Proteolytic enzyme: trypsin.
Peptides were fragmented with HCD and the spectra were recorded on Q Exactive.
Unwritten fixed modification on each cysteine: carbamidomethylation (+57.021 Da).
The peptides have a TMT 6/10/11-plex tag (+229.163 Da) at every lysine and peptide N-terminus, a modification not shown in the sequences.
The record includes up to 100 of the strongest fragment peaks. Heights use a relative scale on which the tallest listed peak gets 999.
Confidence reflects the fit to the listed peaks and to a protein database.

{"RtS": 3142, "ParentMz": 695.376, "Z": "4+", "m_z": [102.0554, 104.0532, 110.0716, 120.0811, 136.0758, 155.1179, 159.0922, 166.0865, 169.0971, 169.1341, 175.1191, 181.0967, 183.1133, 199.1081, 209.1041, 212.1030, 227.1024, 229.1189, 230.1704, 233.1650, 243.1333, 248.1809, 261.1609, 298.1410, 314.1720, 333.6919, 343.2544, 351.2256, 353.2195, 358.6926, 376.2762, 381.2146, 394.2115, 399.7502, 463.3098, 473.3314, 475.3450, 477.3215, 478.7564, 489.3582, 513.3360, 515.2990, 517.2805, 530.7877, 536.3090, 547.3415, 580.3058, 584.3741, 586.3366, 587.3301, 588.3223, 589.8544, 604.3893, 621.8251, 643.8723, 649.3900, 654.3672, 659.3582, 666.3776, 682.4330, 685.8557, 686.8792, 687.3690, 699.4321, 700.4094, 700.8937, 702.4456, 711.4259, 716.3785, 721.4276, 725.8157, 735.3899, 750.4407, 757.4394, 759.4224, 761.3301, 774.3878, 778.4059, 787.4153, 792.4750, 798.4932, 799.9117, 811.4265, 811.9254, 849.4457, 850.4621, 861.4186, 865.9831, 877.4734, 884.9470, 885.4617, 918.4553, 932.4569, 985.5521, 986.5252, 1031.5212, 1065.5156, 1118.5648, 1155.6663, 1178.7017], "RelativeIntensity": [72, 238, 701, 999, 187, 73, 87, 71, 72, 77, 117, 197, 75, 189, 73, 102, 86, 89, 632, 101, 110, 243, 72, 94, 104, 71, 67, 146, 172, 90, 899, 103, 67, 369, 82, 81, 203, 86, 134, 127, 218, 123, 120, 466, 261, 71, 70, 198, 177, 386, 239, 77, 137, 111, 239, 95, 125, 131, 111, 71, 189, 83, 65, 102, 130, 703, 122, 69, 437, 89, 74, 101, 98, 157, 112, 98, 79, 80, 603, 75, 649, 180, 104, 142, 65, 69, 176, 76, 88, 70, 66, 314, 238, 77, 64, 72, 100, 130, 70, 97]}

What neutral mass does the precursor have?
Neutral mass = 4 × (m/z − 1.00728) = 2777.475 Da.

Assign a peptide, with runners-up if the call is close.
QDKDDIINIFSVASGHLYER
Confidence: 99%

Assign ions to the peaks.
y1 +R	175.1191
y4 +LYE	580.3058
y6 +GH	774.3878
y7 +S	861.4186
y8 +A	932.4569
y9 +V	1031.5212
y10 +S	1118.5648
b5++	530.7877
b6++ +I	587.3301
b7++ +I	643.8723
b8++ +N	700.8937
b9++ +I	757.4394
b11-NH3++	865.9831
internal-DKD	588.3223
immonium E	102.0554
immonium H	110.0716
immonium F	120.0811
immonium Y	136.0758
intact tag	230.1704